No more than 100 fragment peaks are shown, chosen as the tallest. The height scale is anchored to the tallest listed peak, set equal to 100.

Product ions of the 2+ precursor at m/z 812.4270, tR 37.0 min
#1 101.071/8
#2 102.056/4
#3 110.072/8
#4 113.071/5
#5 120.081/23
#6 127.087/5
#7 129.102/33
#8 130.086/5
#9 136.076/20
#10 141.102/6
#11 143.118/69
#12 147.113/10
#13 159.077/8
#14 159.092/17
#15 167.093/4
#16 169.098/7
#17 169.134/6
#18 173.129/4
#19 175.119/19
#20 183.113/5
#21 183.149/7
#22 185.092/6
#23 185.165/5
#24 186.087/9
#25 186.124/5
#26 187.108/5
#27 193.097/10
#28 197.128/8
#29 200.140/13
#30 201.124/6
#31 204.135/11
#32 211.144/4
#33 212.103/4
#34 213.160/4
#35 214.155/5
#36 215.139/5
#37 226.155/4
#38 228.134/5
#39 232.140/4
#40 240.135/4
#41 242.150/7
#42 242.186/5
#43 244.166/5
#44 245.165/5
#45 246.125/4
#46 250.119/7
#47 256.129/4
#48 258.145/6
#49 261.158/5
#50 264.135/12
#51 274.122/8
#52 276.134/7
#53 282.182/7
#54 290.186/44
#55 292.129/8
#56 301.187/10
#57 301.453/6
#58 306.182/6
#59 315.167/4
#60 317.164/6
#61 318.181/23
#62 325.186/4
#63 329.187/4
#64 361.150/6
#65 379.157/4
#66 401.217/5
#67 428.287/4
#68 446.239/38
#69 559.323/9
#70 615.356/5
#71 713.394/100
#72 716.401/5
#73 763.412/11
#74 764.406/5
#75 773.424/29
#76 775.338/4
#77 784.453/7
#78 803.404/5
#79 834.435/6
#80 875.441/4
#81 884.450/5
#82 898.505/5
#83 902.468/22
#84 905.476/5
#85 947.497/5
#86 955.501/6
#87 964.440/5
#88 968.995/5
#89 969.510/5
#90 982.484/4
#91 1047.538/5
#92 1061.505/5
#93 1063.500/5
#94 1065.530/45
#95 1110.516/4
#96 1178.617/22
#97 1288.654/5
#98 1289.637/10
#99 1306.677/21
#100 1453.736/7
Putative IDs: {"[+57.0215]-IFQIYEGTAQIQR": "fairly high"}
Explained intensity: 45% | Bonds covered: 9 of 12 | From protein: Medium-chain specific acyl-CoA dehydrogenase, mitochondrial (ACADM, A0A3Q2HVF7) | Organism: Equus caballus
Peak assignments:
imm Q 101.071
imm E 102.056
imm F 120.081
imm Y 136.076
a1+ 143.118
GT internal 159.077
y1+ 175.119
QI-CO internal 214.155
QI internal 242.150
FQ internal 276.134
a2+ 290.186
b2+ 318.181
b3+ 446.239
b4+ 559.323
y5+ 615.356
y6+ 716.401
y7+ 773.424
y8-H2O+ 884.450
y8+ 902.468
b9-NH3+ 1063.500
y9+ 1065.530
y10+ 1178.617
y11-H2O+ 1288.654
y11-NH3+ 1289.637
y11+ 1306.677
y12+ 1453.736

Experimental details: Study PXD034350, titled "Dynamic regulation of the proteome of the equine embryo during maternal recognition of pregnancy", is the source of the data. This sample is of Equus caballus origin. Sample conditions: material: embryo (conceptus). Digestion enzyme: trypsin. Instrument: Q Exactive HF (fragmentation by HCD).